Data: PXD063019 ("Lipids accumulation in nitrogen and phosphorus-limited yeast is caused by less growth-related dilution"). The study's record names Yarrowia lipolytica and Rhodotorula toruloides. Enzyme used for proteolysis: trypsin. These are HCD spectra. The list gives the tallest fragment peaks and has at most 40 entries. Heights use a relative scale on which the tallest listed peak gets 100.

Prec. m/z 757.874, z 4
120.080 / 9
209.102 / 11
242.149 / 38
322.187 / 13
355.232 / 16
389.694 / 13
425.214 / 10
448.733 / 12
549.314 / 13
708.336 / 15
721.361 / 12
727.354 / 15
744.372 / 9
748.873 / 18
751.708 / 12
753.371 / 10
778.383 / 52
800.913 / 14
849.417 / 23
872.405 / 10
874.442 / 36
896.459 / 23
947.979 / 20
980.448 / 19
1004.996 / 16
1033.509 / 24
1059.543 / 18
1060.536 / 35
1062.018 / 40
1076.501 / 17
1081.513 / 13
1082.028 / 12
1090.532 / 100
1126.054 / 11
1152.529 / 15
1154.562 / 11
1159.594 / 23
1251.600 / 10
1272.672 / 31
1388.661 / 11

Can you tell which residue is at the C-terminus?
Lysine, written K.

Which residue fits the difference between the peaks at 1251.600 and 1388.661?
The gap amounts to 137.061; the matching residue is histidine (H) at residue mass 137.059.

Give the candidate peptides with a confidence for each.
AHIVQN(deam)GGAGGGNFFLVHVATPLEHC(nem)EK (confidence 95%)

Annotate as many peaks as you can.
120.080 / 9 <Imm-F>
209.102 / 11 <b2>
242.149 / 38 <unassigned>
322.187 / 13 <b3>
355.232 / 16 <unassigned>
389.694 / 13 <b8^2>
425.214 / 10 <b9^2>
448.733 / 12 <unassigned>
549.314 / 13 <b5>
708.336 / 15 <unassigned>
721.361 / 12 <b7>
727.354 / 15 <y19^3>
744.372 / 9 <y12^2>
748.873 / 18 <unassigned>
751.708 / 12 <unassigned>
753.371 / 10 <prec-18^4>
778.383 / 52 <b8>
800.913 / 14 <y13^2>
849.417 / 23 <b9>
872.405 / 10 <unassigned>
874.442 / 36 <y14^2>
896.459 / 23 <unassigned>
947.979 / 20 <y15^2>
980.448 / 19 <y7>
1004.996 / 16 <y16^2>
1033.509 / 24 <y17^2>
1059.543 / 18 <unassigned>
1060.536 / 35 <unassigned>
1062.018 / 40 <y18^2>
1076.501 / 17 <unassigned>
1081.513 / 13 <unassigned>
1082.028 / 12 <y19-17^2>
1090.532 / 100 <y19^2>
1126.054 / 11 <y20^2>
1152.529 / 15 <y9>
1154.562 / 11 <y21^2>
1159.594 / 23 <unassigned>
1251.600 / 10 <y10>
1272.672 / 31 <unassigned>
1388.661 / 11 <y11>